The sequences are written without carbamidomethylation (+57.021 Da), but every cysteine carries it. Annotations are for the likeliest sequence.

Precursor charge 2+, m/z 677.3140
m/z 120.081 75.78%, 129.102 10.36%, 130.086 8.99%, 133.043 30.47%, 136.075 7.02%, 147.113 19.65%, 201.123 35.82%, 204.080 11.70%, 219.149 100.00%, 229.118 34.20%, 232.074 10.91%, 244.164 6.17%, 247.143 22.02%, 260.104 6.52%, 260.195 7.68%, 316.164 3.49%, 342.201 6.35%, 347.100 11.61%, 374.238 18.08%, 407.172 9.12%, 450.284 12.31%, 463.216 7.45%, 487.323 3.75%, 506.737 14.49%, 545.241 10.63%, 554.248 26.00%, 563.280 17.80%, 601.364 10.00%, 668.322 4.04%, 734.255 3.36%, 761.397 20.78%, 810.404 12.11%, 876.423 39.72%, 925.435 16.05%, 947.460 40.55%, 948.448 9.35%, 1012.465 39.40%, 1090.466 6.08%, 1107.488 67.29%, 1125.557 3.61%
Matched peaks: {"147.113": "y_1 +K", "260.195": "y_2 +L", "374.238": "y_3 +N", "487.323": "y_4 +L", "601.364": "y_5 +N", "761.397": "y_6 +C", "876.423": "y_7 +D", "947.460": "y_8 +A", "1107.488": "y_9 +C", "554.248": "y_9 2+", "247.143": "b_2 +FV", "407.172": "b_3 +C", "129.102": "y_1-H2O", "130.086": "y_1-NH3", "1090.466": "y_9-NH3", "545.241": "y_9-H2O 2+", "219.149": "a_2", "204.080": "internal CA-CO", "232.074": "internal CA", "260.104": "internal VC", "347.100": "internal CAD", "120.081": "F immonium", "133.043": "C(cam) immonium"}
Possible sequences:
#1 FVCADCNLNLK (very strong)
Calculated monoisotopic mass: 1352.6217 Da; Source protein: PDZ and LIM domain protein 3 (PDLIM3, Q53GG5); Precursor neutral mass: 1352.613 Da; Stretches of unproven order: F1-V2

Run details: The sample comes from Homo sapiens. Sample details: material: colorectal tissue, microdissected cells (FFPE); clinical group: normal mucosa. MS2 fragmentation method: HCD.